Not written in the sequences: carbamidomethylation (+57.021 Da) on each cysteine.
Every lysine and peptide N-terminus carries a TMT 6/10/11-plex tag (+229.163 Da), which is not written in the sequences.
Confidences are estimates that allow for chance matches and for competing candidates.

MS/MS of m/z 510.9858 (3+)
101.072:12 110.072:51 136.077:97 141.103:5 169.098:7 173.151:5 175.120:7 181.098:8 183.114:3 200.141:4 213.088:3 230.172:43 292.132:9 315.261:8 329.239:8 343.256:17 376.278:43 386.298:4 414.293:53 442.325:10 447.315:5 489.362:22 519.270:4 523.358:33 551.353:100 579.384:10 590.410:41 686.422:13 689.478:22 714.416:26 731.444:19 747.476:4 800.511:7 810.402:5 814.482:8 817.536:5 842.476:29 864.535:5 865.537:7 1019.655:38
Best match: IAHYQVTLK [firm, 99%]
Mods: only the fixed ones
Precursor mass error: +1.3 ppm
Share of listed intensity explained: 81%
Backbone bonds with an ion: 8 of 8
From protein: Dodecin domain-containing protein (H16_B0177, Q0K4U6)
Neutral mass: 1529.936 Da
Residues whose order the peaks leave open: none
Peaks accounted for:
101.072 12 imm Q
110.072 51 imm H
136.077 97 imm Y
141.103 5 ?
169.098 7 ?
173.151 5 ?
175.120 7 ?
181.098 8 ?
183.114 3 ?
200.141 4 ?
213.088 3 ?
230.172 43 intact tag
292.132 9 int. YQ
315.261 8 a1
329.239 8 ?
343.256 17 b1
376.278 43 y1
386.298 4 a2
414.293 53 b2
442.325 10 ?
447.315 5 ?
489.362 22 y2
519.270 4 ?
523.358 33 a3
551.353 100 b3
579.384 10 ?
590.410 41 y3
686.422 13 a4
689.478 22 y4
714.416 26 b4
731.444 19 ?
747.476 4 ?
800.511 7 y5-NH3
810.402 5 ?
814.482 8 a5
817.536 5 y5
842.476 29 b5
864.535 5 ?
865.537 7 ?
1019.655 38 ?

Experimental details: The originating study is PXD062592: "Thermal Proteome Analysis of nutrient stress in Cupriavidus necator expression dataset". Organism(s): Cupriavidus necator H16. The sample: strain: H16; material: cells. The protein sample was treated with trypsin for digestion. The measurements were made on Q Exactive. Note that fragments of known charge are reported as if singly charged.